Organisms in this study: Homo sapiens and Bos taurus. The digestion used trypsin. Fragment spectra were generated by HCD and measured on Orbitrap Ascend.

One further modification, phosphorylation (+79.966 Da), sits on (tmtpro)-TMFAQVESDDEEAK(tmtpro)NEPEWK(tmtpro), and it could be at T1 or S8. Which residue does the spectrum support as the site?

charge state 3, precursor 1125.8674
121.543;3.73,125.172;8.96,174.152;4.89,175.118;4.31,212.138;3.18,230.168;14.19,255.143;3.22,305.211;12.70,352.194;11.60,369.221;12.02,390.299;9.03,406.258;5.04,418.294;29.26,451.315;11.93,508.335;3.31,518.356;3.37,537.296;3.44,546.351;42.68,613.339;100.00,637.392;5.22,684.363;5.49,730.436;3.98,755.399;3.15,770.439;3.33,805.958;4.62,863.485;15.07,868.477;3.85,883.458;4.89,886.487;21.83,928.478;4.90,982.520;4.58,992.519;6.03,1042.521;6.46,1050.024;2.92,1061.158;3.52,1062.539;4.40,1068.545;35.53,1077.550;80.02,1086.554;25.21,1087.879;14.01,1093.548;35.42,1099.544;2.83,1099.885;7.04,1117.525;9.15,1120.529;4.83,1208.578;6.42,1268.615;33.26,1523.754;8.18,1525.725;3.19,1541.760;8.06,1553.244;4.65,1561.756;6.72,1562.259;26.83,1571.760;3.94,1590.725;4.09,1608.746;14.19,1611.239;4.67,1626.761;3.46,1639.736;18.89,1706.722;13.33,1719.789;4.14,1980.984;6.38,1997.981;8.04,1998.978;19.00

The ions b1 at 406.258, b3 at 684.363 and b5 at 883.458 fit S8 and not T1. The answer is S8, corresponding to (tmtpro)-TMFAQVES(ph)DDEEAK(tmtpro)NEPEWK(tmtpro).

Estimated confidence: 0.99
Labelled peaks: 451.315 (y1) | 637.392 (y2) | 863.485 (y4) | 992.519 (y5) | 406.258 (b1) | 537.296 (b2) | 684.363 (b3) | 755.399 (b4) | 883.458 (b5) | 982.520 (b6) | 1093.548 (b7-H2O) | 305.211 (intact tag)